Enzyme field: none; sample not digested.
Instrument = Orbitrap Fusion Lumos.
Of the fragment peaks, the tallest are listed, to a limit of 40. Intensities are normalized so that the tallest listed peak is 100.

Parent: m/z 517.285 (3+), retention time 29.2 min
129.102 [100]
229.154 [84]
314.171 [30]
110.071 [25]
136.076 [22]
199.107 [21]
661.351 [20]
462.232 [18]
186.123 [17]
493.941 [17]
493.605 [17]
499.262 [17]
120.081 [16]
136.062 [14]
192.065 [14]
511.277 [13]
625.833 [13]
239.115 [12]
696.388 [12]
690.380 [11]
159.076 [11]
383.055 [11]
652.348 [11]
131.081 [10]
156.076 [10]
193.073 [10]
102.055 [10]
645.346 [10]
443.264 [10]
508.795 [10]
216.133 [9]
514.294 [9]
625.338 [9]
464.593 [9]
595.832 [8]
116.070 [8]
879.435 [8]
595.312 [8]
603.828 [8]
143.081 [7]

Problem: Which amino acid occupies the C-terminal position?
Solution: Leucine or isoleucine (L/I)

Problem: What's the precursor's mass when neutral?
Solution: Mass (neutral) 1548.833 Da, computed as (m/z − 1.00728) × 3.

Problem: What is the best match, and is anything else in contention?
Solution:
#1 ASGKVAMSKFDKAPL (0.99)

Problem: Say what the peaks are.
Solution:
229.154,y2+
314.171,b7-H2O++
661.351,b13++
462.232,internal FDKA
186.123,internal GK
493.941,y14+++ iso1
493.605,y14+++
120.081,F immonium
511.277,parent-H2O+++
625.833,b12++
696.388,y13++
690.380,y6+
159.076,b2+
652.348,b13-H2O++
131.081,a2+
645.346,b7+
443.264,b5+
216.133,internal SK
514.294,b6+
464.593,y13+++
595.312,y11-NH3++
603.828,y11++